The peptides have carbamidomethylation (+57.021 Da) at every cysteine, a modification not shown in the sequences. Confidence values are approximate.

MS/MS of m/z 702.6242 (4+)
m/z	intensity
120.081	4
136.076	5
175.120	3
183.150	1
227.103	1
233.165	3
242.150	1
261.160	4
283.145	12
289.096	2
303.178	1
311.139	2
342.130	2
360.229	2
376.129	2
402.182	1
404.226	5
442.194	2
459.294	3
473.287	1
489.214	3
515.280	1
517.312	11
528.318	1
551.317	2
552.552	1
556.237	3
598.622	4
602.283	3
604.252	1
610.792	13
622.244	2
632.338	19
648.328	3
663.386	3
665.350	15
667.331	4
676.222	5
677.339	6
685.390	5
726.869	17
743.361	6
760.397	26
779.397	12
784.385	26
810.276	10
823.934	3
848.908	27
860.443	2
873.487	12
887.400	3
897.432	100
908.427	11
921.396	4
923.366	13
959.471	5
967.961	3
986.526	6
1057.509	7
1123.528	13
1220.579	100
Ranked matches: {"IFVVFGPILSCQLLPSQENPQQHR": "99%"}
Modified residues: only the fixed ones | Chemical formula: C127H199N35O35S | Monoisotopic mass: 2806.4589 Da | Matched intensity: 37% | Bonds covered: 11 of 23 | Observed mass: 2806.468 Da | Stretches of unproven order: I1-F2, F5-G6, P7-L13, S16-Q17, P20-H23
Ion assignments:
175.120	y1
665.350	y5
779.397	y6
908.427	y7
1123.528	y9
1220.579	y10
610.792	y10++
667.331	y11++
261.160	b2
360.229	b3
459.294	b4
663.386	b6
648.328	y5-NH3
602.283	y10-NH3++
959.471	y16-NH3++
233.165	a2
376.129	internal SCQ
402.182	internal CQL
442.194	internal PSQE
489.214	internal LSCQ
556.237	internal PSQEN
120.081	F immonium

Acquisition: Species listed for the study: Homo sapiens and Toxoplasma gondii RH. The sample: strain: RH AP2XII-1 mAID / AP2XI-2 mAID; material: infected human foreskin fibroblast cells; genotype: AP2XII-1 and AP2XI-2 conditional double knockdown (auxin-inducible degron); treatment: indole-3-acetic acid (AP2 depletion); time: 48 h; medium: DMEM with 10% fetal bovine serum. Protease: trypsin. Note that the instrument was Q Exactive HF.